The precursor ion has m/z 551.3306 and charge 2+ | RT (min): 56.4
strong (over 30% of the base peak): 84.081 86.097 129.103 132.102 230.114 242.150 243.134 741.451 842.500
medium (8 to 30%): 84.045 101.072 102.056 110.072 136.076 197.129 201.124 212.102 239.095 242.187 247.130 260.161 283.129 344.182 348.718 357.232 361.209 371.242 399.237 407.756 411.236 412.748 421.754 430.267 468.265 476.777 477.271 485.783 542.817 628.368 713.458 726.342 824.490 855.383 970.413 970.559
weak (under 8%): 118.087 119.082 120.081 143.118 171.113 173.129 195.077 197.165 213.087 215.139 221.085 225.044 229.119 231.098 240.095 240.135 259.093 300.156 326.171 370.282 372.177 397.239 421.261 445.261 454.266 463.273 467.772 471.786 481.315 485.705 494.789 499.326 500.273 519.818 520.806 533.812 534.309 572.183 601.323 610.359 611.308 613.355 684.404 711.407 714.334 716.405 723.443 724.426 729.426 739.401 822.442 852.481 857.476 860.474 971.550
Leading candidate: KLKEEITQL
Certainty: 0.90
Other candidates: KIKEEITQL (prob. 0.05)
These differ only by I and L, which have the same mass.
Monoisotopic mass: 1100.6441 Da
Explained intensity: 52%
Bond coverage: 7 of 8
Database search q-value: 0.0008
Ion assignments, assuming the first: 86.097: L/I immonium | 243.134: y2-NH3 | 242.150: y2-H2O | 132.102: y1 | 84.081: K-NH3 immonium | 741.451: b6 | 842.500: b7 | 485.783: b8++ | 260.161: y2 | 344.182: y3-NH3 | 101.072: Q immonium | 477.271: b8-NH3++ | 824.490: b7-H2O | 84.045: E-H2O immonium | 970.559: b8 | 628.368: b5 | 542.817: precursor-NH3++ | 102.056: E immonium | 412.748: b7-H2O++ | 242.187: b2 | 361.209: y3 | 476.777: b8-H2O++ | 421.754: b7++ | 713.458: a6 | 500.273: internal-LKEE | 370.282: b3 | 481.315: b4-H2O | 860.474: y7 | 723.443: b6-H2O | 610.359: b5-H2O | 724.426: b6-NH3 | 499.326: b4 | 372.177: internal-EEI

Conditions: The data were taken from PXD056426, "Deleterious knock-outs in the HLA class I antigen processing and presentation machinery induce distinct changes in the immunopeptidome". The sample was obtained from Homo sapiens. The sample: strain: HAP1; material: cultured cells; extract: HLA class I immunopeptides (W6/32 immunoprecipitation). The peptides went into the measurement without being digested by a protease. Spectra from Q Exactive HF, fragmentation method HCD.